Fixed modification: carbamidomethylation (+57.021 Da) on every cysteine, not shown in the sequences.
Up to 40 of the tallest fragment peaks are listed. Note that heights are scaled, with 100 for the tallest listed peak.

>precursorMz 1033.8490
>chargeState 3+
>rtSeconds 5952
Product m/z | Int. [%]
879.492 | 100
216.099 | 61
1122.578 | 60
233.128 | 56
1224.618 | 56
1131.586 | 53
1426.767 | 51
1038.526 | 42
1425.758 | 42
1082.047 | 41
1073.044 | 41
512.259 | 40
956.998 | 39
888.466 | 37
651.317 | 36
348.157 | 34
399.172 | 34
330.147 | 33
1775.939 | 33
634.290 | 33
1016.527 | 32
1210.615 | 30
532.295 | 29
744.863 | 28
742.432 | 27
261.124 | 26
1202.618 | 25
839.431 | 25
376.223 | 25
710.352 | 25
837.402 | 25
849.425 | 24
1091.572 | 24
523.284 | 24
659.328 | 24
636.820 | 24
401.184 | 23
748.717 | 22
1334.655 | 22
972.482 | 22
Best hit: FRVEPLHPDQDQTLVHYSVWPYSASQ, probability 0.90
PTMs: none | Chemical formula: C142H203N37O42 | Calculated monoisotopic mass: 3098.4886 Da | Mass error: +11.8 ppm | Peptide ends: one end was not made by the enzyme | Stretches of unproven order: F1-E4, P5-L6, P8-D9, Q10-D11, Q12-V15, P21-Q26
Explained peaks: 216.10 y2-H2O; 233.13 int. PY-CO; 261.12 int. PY; 330.15 int. PYS-H2O; 348.16 int. PYS; 532.30 b4; 634.29 y6-H2O; 659.33 b11-NH3++; 742.43 b6; 879.49 b7; 888.47 b15++; 957.00 b16++; 1038.53 b17++; 1073.04 b18-H2O++; 1082.05 b18++; 1091.57 b9; 1122.58 b19-H2O++; 1131.59 b19++; 1202.62 b10-NH3; 1224.62 b20++; 1334.66 b11; 1775.94 b15

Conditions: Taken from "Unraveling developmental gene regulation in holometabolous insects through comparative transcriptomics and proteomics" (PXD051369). Organism: Bombyx mori. Protein cleavage by trypsin. Tandem mass spectra were obtained on Orbitrap Exploris 480 by means of HCD fragmentation.